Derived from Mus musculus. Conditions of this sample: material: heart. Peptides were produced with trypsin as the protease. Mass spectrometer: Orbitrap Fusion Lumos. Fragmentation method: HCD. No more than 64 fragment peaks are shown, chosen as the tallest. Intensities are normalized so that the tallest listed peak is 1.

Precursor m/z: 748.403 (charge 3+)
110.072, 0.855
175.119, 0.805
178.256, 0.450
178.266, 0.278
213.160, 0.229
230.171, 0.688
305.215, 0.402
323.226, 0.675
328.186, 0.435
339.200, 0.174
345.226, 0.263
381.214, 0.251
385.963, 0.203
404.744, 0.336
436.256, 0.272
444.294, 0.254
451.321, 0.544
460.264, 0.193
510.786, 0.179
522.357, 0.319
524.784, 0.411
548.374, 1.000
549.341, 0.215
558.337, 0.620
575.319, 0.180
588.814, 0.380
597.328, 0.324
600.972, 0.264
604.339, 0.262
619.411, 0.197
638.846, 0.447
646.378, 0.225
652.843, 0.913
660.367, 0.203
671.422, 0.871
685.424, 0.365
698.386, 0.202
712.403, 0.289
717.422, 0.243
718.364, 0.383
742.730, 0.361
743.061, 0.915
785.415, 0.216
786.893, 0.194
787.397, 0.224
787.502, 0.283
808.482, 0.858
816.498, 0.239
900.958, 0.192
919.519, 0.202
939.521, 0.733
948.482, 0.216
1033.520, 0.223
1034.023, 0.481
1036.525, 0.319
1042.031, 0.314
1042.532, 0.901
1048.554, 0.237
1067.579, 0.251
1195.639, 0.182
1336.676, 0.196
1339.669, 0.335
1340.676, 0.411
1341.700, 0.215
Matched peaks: 175.12 [y1], 345.23 [y3], 444.29 [y4], 558.34 [y5], 671.42 [y6], 808.48 [y7], 404.74 [y7 2+], 939.52 [y8], 1067.58 [y9], 1195.64 [y10], 339.20 [b3 2+], 919.52 [b5], 460.26 [b5 2+], 1048.55 [b6], 524.78 [b6 2+], 588.81 [b7 2+], 652.84 [b8 2+], 718.36 [b9 2+], 786.89 [b10 2+], 660.37 [b3-NH3], 742.73 [parent-NH3 3+], 110.07 [imm(H)], 305.22 [cleaved tag], 743.06 [parent-NH3 3+ M+1], 787.40 [b10 2+ M+1]
Top candidate: [TMTpro]-RSELEEQQMHLNVGLR
Confidence in the match: 99%
Close rivals: none close
Bonds covered: 11 of 15
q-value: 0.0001
Protein: Cytoplasmic dynein 1 heavy chain 1 (Dync1h1, Q9JHU4)
Location: 3189-3204
Observed mass: 2242.187 Da
Likely also present: [TMTpro]-MLYSSC[Carbamidomethyl]K[TMTpro], 2+, precursor 748.91. Ions: 451.32 [y1], 549.34 [b2], 698.39 [y3], 712.40 [b3], 785.42 [y4], 948.48 [y5]